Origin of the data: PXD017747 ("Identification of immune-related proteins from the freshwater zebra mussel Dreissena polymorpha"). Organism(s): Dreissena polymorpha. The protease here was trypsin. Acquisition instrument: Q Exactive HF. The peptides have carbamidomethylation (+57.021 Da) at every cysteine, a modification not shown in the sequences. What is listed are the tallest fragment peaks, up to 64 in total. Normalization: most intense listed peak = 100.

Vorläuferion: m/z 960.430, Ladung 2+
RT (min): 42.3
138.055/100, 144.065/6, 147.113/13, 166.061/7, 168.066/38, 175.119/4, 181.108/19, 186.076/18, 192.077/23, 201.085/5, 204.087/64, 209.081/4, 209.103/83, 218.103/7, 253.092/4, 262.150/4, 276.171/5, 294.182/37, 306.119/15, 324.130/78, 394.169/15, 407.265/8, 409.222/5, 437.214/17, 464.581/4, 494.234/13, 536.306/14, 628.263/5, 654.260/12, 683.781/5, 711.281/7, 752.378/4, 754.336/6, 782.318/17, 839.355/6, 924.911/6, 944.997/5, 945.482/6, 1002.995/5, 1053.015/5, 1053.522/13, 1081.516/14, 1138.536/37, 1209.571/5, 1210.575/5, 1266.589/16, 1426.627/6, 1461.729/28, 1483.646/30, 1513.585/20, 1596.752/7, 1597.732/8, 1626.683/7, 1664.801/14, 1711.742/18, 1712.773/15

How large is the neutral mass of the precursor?
Taking the proton mass 1.00728 off the m/z and then multiplying by 2 gives 1918.845 Da.

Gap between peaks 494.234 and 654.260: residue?
Measured gap 160.026 versus residue mass 160.031: a match to cysteine (C) with carbamidomethylation.

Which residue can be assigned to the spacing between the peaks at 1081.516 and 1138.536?
A difference of 57.020 is observed; it matches glycine (G), residue mass 57.021.

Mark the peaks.
147.113  y1
294.182  y2
407.265  y3
536.306  y4
752.378  y6
1081.516  y10
1138.536  y11
1209.571  y12
1266.589  y13
1426.627  y14
1483.646  y15
1711.742  y17
924.911  y18 2+
209.103  b2
324.130  b3
437.214  b4
494.234  b5
654.260  b6
711.281  b7
782.318  b8
839.355  b9
628.263  b14 2+
1513.585  b16
1626.683  b17
276.171  y2-H2O
306.119  b3-H2O
683.781  b15-H2O 2+
181.108  a2
253.092  int(HD)
1210.575  y12 isotope

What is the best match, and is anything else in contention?
AHDLGCGAGGGTNSEEIFK, 99%